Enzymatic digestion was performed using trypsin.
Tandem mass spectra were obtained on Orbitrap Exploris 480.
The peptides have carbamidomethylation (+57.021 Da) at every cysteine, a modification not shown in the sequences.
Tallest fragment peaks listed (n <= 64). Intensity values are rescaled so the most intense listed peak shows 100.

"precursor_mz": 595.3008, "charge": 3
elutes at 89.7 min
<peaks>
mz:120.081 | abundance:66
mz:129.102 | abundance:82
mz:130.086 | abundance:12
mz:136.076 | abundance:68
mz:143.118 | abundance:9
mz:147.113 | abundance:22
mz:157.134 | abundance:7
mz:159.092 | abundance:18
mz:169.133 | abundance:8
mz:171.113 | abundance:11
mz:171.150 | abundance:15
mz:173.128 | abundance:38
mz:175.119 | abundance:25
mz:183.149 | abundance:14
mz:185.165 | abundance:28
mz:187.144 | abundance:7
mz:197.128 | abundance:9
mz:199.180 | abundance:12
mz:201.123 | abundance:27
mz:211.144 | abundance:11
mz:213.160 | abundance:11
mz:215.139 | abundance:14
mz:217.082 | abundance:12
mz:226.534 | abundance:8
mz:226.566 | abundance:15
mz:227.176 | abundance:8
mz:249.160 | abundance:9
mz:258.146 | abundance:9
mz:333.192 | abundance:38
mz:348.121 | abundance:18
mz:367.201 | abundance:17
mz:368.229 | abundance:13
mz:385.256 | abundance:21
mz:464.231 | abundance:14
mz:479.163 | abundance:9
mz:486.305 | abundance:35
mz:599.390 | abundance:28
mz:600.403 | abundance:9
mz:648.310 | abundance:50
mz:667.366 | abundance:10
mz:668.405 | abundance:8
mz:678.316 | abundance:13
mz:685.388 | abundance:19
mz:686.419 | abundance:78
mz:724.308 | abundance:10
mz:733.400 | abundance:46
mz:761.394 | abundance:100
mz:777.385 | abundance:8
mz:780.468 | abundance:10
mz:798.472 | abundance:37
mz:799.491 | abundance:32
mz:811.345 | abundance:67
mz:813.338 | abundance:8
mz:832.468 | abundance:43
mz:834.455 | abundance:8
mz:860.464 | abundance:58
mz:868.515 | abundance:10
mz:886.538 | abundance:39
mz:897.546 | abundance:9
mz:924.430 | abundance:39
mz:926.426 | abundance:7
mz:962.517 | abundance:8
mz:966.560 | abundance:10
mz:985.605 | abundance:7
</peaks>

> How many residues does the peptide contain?
A total of 15 residues.

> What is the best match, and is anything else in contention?
* TREGFGLVISEMMWK: 99%

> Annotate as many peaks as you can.
120.081: immonium F, 129.102: y1-H2O, 130.086: y1-NH3, 147.113: y1, 159.092: immonium W, 333.192: y2, 348.121: int(SEM), 464.231: y3, 479.163: int(SEMM), 648.310: b6, 724.308: y5, 733.400: a7, 761.394: b7, 811.345: y6, 832.468: a8, 860.464: b8, 924.430: y7